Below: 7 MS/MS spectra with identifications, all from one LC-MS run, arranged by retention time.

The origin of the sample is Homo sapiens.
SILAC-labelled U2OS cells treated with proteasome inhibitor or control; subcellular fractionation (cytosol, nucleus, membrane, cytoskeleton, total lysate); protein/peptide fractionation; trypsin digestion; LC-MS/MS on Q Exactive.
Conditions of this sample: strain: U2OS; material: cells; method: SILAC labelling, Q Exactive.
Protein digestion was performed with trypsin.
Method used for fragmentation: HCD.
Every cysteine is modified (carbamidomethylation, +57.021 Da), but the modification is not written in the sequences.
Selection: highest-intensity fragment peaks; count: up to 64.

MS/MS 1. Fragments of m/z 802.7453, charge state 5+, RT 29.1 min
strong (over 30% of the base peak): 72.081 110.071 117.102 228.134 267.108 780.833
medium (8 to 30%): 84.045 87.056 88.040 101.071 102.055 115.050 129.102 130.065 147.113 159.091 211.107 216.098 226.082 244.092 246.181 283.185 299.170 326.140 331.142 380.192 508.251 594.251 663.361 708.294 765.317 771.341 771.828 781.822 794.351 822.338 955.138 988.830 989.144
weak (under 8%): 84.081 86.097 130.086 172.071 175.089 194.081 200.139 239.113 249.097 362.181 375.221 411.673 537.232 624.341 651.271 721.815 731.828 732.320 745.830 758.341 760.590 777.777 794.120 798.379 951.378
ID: VQAMQISSEKEEDDNEKRQDPGDNWEEGGGGGGGM[+15.9949]EK
Assignment confidence: 90%
Other candidates: nothing close
Monoisotopic mass: 4008.6974 Da
Bonds covered: 10 of 36
Ion assignments: y(1) = 147.113 | y(5) = 537.232 | y(6) = 594.251 | y(7) = 651.271 | y(7)(2+) = 326.140 | y(8) = 708.294 | y(9) = 765.317 | y(10) = 822.338 | y(10)(2+) = 411.673 | y(11) = 951.378 | b(2) = 228.134 | b(3) = 299.170 | y(1)-H2O = 129.102 | y(1)-NH3 = 130.086 | y(10)-CH4SO = 758.341 | b(2)-NH3 = 211.107 | a(2) = 200.139 | internal GGG = 172.071 | internal EGG-H2O = 226.082 | internal EGG = 244.092 | internal QAM = 331.142 | immonium V = 72.081 | immonium E-H2O = 84.045 | immonium K-NH3 = 84.081 | immonium L/I = 86.097 | immonium N = 87.056 | immonium D = 88.040 | immonium Q = 101.071 | immonium E = 102.055 | immonium W = 159.091

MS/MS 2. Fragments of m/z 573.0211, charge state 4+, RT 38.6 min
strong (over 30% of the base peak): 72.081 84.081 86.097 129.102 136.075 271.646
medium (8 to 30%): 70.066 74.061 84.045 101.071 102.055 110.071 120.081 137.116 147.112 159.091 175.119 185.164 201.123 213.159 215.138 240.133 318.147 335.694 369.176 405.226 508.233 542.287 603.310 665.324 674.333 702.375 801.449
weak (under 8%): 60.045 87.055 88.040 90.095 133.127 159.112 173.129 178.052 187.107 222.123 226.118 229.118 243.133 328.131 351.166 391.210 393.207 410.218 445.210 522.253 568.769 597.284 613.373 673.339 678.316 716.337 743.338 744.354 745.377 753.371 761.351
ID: [-17.0265]-QKELEDAYWKDDDKHVMR
Assignment confidence: 99%
Other candidates: nothing close
Monoisotopic mass: 2288.0532 Da
Bonds covered: 9 of 17
Ion assignments: y(1) = 175.119 | y(3) = 405.226 | y(4) = 542.287 | y(4)(2+) = 271.646 | y(5)(2+) = 335.694 | y(6)(2+) = 393.207 | y(8)(2+) = 508.233 | y(10)(2+) = 665.324 | b(2) = 240.133 | b(3) = 369.176 | b(2)-H2O = 222.123 | b(3)-H2O = 351.166 | a(1) = 84.045 | parent-NH3(4+) = 568.769 | internal EL-CO = 215.138 | internal EL = 243.133 | immonium V = 72.081 | immonium K-NH3 = 84.081 | immonium L/I = 86.097 | immonium D = 88.040 | immonium Q = 101.071 | immonium E = 102.055 | immonium H = 110.071 | immonium Y = 136.075 | immonium W = 159.091

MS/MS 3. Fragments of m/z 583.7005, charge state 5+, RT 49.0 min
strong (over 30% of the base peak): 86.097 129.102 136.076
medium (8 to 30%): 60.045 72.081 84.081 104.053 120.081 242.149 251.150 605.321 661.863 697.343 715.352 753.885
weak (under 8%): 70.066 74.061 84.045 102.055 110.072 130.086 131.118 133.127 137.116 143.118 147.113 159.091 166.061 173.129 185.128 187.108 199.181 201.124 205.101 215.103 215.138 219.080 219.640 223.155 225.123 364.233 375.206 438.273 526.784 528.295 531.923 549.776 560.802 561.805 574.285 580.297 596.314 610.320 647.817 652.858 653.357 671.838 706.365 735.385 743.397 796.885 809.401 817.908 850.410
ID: KEFRKNFATSLYSMIKGDTSGDYKK
Assignment confidence: 90%
Other candidates: nothing close
Monoisotopic mass: 2913.4695 Da
Bonds covered: 11 of 24
Ion assignments: y(1) = 147.113 | y(1)(2+) = 74.061 | y(3) = 438.273 | y(3)(2+) = 219.640 | y(5) = 610.320 | y(6) = 697.343 | y(10)(2+) = 549.776 | y(12)(2+) = 671.838 | y(13)(2+) = 715.352 | y(14)(2+) = 796.885 | b(9)(2+) = 561.805 | b(10)(2+) = 605.321 | b(11)(2+) = 661.863 | b(12)(2+) = 743.397 | b(18)(3+) = 706.365 | y(1)-H2O = 129.102 | y(1)-NH3 = 130.086 | b(10)-H2O(2+) = 596.314 | b(11)-H2O(2+) = 652.858 | b(11)-NH3(2+) = 653.357 | parent-NH3(5+) = 580.297 | internal SL-CO = 173.129 | internal SL = 201.124 | internal SM = 219.080 | immonium S = 60.045 | immonium E-H2O = 84.045 | immonium K-NH3 = 84.081 | immonium L/I = 86.097 | immonium E = 102.055 | immonium M = 104.053 | immonium F = 120.081 | immonium Y = 136.076

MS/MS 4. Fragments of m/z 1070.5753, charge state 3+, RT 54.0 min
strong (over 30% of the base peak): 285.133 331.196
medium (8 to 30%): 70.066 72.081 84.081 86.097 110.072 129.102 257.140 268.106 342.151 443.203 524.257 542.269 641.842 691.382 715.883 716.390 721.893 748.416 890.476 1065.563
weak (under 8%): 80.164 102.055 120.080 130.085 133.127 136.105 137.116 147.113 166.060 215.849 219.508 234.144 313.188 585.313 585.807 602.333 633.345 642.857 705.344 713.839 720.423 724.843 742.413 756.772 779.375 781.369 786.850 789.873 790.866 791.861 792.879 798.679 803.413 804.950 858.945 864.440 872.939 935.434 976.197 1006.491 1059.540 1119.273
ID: FHGTVKAENGKLVINGNPITIFQERDPSK
Assignment confidence: 99%
Other candidates: nothing close
Monoisotopic mass: 3208.6993 Da
Bonds covered: 12 of 28
Ion assignments: y(1) = 147.113 | y(2) = 234.144 | y(3) = 331.196 | y(8) = 1006.491 | y(12)(2+) = 715.883 | b(2) = 285.133 | b(3) = 342.151 | b(4) = 443.203 | b(5) = 542.269 | b(12)(2+) = 641.842 | b(13)(2+) = 691.382 | b(15)(2+) = 804.950 | b(17)(2+) = 890.476 | y(1)-H2O = 129.102 | y(1)-NH3 = 130.085 | y(3)-H2O = 313.188 | b(5)-H2O = 524.257 | a(2) = 257.140 | immonium P = 70.066 | immonium V = 72.081 | immonium K-NH3 = 84.081 | immonium L/I = 86.097 | immonium E = 102.055 | immonium H = 110.072 | immonium F = 120.080 | y(12)(2+) 13C = 716.390

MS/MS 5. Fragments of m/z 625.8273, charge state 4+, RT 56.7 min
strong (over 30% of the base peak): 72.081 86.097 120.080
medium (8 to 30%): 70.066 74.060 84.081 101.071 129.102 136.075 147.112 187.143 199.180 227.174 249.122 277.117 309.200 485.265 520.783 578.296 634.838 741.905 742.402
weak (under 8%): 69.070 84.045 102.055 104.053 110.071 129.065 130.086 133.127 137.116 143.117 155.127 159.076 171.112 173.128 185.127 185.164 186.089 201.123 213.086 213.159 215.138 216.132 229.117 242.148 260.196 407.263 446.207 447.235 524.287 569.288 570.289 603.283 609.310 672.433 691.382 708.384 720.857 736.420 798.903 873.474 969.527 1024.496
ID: FETSKYYVTIIDAPGHRDFIK
Assignment confidence: 99%
Other candidates: nothing close
Monoisotopic mass: 2499.2798 Da
Bonds covered: 11 of 20
Ion assignments: y(1) = 147.112 | y(1)(2+) = 74.060 | y(2) = 260.196 | y(3) = 407.263 | y(8) = 969.527 | y(8)(2+) = 485.265 | y(9)(2+) = 520.783 | y(10)(2+) = 578.296 | y(11)(2+) = 634.838 | y(12)(2+) = 691.382 | y(13)(2+) = 741.905 | y(18)(3+) = 708.384 | b(2) = 277.117 | y(1)-H2O = 129.102 | y(1)-NH3 = 130.086 | y(10)-H2O(2+) = 569.288 | a(2) = 249.122 | internal VT-CO = 173.128 | internal TI-CO = 187.143 | internal II-CO = 199.180 | internal VT = 201.123 | internal TI = 215.138 | internal SK = 216.132 | internal II = 227.174 | internal ID = 229.117 | immonium P = 70.066 | immonium V = 72.081 | immonium E-H2O = 84.045 | immonium K-NH3 = 84.081 | immonium L/I = 86.097 | immonium E = 102.055 | immonium H = 110.071 | immonium F = 120.080 | immonium Y = 136.075 | y(13)(2+) 13C = 742.402

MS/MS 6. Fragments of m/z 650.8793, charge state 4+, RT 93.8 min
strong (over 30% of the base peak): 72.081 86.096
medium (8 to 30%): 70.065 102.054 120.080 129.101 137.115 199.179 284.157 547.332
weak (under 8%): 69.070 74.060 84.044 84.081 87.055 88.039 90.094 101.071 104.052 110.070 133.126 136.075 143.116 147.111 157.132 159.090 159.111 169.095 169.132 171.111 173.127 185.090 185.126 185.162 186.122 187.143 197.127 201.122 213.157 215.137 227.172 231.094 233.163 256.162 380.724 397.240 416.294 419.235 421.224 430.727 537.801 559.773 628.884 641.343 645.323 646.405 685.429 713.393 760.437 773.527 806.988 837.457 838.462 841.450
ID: IIRSENFEELLKVLGVNVMLRK
Assignment confidence: 90%
Other candidates: nothing close
Monoisotopic mass: 2599.4884 Da
Bonds covered: 11 of 21
Ion assignments: y(1) = 147.111 | y(1)(2+) = 74.060 | y(3) = 416.294 | y(4) = 547.332 | y(5) = 646.405 | y(6) = 760.437 | y(6)(2+) = 380.724 | y(11)(2+) = 628.884 | y(12)(2+) = 685.429 | b(2) = 227.172 | b(6) = 713.393 | b(7)(2+) = 430.727 | b(9)(2+) = 559.773 | y(1)-H2O = 129.101 | a(2) = 199.179 | internal LG-CO = 143.116 | internal LG = 171.111 | internal VL-CO = 185.162 | internal VL = 213.157 | immonium V = 72.081 | immonium E-H2O = 84.044 | immonium K-NH3 = 84.081 | immonium L/I = 86.096 | immonium N = 87.055 | immonium E = 102.054 | immonium M = 104.052 | immonium F = 120.080

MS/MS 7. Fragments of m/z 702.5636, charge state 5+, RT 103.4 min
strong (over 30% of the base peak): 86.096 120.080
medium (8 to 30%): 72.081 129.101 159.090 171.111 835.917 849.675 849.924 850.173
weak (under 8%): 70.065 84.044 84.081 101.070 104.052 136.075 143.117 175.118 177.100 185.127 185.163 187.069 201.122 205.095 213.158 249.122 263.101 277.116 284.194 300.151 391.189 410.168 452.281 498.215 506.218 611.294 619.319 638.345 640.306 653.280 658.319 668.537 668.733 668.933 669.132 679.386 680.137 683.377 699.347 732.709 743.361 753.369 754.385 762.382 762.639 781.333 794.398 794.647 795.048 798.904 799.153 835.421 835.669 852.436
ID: LGFEEFKYLWNNIKRWQAIYKQFDTDR
Assignment confidence: 90%
Other candidates: nothing close
Monoisotopic mass: 3507.7728 Da
Bonds covered: 7 of 26
Ion assignments: y(1) = 175.118 | y(3) = 391.189 | y(4) = 506.218 | y(5) = 653.280 | y(6) = 781.333 | y(17)(3+) = 732.709 | y(25)(5+) = 668.537 | b(2) = 171.111 | a(2) = 143.117 | internal GF-CO = 177.100 | internal AI = 185.127 | internal GF = 205.095 | internal FE-CO = 249.122 | internal FD = 263.101 | internal FE = 277.116 | immonium E-H2O = 84.044 | immonium K-NH3 = 84.081 | immonium L/I = 86.096 | immonium Q = 101.070 | immonium F = 120.080 | immonium Y = 136.075 | immonium W = 159.090 | y(25)(5+) 13C = 668.733 | y(25)(5+) 13C2 = 668.933 | y(25)(5+) 13C3 = 669.132